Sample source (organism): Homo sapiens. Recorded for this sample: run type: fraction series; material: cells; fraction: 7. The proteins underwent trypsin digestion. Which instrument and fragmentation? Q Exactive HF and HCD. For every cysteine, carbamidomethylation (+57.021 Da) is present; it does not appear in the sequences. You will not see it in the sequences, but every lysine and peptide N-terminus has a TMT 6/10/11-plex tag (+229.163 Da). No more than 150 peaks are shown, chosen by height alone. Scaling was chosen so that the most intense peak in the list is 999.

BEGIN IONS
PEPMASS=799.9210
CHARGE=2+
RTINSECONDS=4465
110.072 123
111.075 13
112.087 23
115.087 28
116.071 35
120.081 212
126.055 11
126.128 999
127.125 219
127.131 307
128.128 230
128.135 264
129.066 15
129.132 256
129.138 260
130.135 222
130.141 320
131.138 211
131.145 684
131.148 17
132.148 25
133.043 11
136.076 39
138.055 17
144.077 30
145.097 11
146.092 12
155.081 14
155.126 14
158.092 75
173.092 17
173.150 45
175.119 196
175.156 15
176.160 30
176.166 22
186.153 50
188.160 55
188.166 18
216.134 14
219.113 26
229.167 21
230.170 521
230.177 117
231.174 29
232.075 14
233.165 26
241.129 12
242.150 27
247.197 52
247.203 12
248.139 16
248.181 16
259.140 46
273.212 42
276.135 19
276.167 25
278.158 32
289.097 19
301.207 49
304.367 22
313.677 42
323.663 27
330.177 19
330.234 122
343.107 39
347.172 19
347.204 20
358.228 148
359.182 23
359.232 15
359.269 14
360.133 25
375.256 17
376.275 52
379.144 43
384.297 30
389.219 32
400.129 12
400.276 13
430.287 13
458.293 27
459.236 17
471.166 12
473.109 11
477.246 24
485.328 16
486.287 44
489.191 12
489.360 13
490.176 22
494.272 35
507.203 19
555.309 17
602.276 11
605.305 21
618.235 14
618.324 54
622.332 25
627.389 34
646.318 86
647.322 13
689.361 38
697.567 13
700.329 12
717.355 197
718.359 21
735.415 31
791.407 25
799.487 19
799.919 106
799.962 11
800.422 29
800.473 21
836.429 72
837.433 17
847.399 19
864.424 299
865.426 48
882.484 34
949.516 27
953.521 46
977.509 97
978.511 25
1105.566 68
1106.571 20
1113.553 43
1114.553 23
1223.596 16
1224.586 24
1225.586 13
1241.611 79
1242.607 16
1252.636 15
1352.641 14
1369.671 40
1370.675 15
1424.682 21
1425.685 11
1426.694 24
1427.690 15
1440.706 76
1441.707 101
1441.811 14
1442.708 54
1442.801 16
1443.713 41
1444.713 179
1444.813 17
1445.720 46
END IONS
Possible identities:
1. QQCAFIQFATR	almost certain
Modifications: only the fixed ones | Chemical formula: C68[13C]4H112N19[15N]O19S | Calculated mass: 1597.8238 Da | Precursor mass error: +2.3 ppm | Species: Homo sapiens | Neutral mass: 1597.827 Da
Explained peaks:
m/z 175.119: y1
m/z 276.167: y2
m/z 347.204: y3
m/z 494.272: y4
m/z 622.332: y5
m/z 735.415: y6
m/z 882.484: y7
m/z 953.521: y8
m/z 1113.553: y9
m/z 1241.611: y10
m/z 358.228: b1
m/z 486.287: b2
m/z 646.318: b3
m/z 717.355: b4
m/z 864.424: b5
m/z 977.509: b6
m/z 1105.566: b7
m/z 1252.636: b8
m/z 158.092: y1-NH3
m/z 259.140: y2-NH3
m/z 330.177: y3-NH3
m/z 477.246: y4-NH3
m/z 605.305: y5-NH3
m/z 1223.596: y10-H2O
m/z 1224.586: y10-NH3
m/z 700.329: b4-NH3
m/z 847.399: b5-NH3
m/z 330.234: a1
m/z 458.293: a2
m/z 618.324: a3
m/z 689.361: a4
m/z 836.429: a5
m/z 949.516: a6
m/z 791.407: p-NH3(2+)
m/z 799.919: p(2+)
m/z 145.097: int(AT-CO)
m/z 155.081: int(AT-H2O)
m/z 173.092: int(AT)
m/z 219.113: int(AF)
m/z 232.075: int(CA)
m/z 242.150: int(IQ)
m/z 248.139: int(QF-CO)
m/z 276.135: int(QF)
m/z 289.097: int(QC)
m/z 347.172: int(QFA)
m/z 360.133: int(QCA)
m/z 379.144: int(CAF)
m/z 389.219: int(FIQ)
m/z 507.203: int(QCAF)
m/z 112.087: R-NH3 immonium
m/z 120.081: F immonium
m/z 133.043: C(cam) immonium
m/z 230.170: cleaved tag
m/z 126.128: reporter
m/z 127.125: reporter
m/z 127.131: reporter
m/z 128.128: reporter
m/z 128.135: reporter
m/z 129.132: reporter
m/z 129.138: reporter
m/z 130.135: reporter
m/z 130.141: reporter
m/z 131.138: reporter
m/z 131.145: reporter
m/z 131.148: reporter
m/z 132.148: reporter iso1
m/z 231.174: cleaved tag iso1
m/z 359.232: b1 iso1
m/z 647.322: b3 iso1
m/z 718.359: b4 iso1
m/z 800.422: p(2+) iso1
m/z 837.433: a5 iso1
m/z 865.426: b5 iso1
m/z 978.511: b6 iso1
m/z 1106.571: b7 iso1
m/z 1114.553: y9 iso1
m/z 1225.586: y10-NH3 iso1
m/z 1242.607: y10 iso1